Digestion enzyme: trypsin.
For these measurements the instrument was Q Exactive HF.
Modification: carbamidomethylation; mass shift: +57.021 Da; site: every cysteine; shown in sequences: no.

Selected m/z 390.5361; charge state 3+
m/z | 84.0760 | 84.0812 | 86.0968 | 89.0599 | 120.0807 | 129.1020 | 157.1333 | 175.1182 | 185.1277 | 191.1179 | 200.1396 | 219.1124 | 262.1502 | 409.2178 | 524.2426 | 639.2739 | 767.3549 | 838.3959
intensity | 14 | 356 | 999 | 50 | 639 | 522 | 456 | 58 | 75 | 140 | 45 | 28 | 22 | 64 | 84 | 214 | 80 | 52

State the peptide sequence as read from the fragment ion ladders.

In neutral form, the 3+ precursor at m/z 390.5361 has a mass of 1168.586 Da.

We read the y series from the C-terminus, starting from water plus a proton (19.018):
y1 175.1182: +156.1004 = R
y2 262.1502: +87.0320 = S
y3 409.2178: +147.0676 = F
y4 524.2426: +115.0248 = D
y5 639.2739: +115.0313 = D
y6 767.3549: +128.0810 = K
y7 838.3959: +71.0410 = A
Subtract the last y ion from the whole peptide (MH+): 331.20 = an unread stretch

Reading, N- to C-terminus: [331.20]AKDDFSR (unresolved stretches are given as masses).

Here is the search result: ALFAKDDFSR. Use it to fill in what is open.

331.20: ALF, 331.190 by calculation
Total: 1168.588 Da calculated, 1168.586 Da from the precursor.

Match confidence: 99%
Labelled peaks:
- 84.0812: immonium K-NH3
- 86.0968: immonium L/I
- 120.0807: immonium F
- 157.1333: a2
- 175.1182: y1
- 185.1277: b2
- 191.1179: FA-CO internal
- 200.1396: AK internal
- 219.1124: FA internal
- 262.1502: y2
- 409.2178: y3
- 524.2426: y4
- 639.2739: y5
- 767.3549: y6
- 838.3959: y7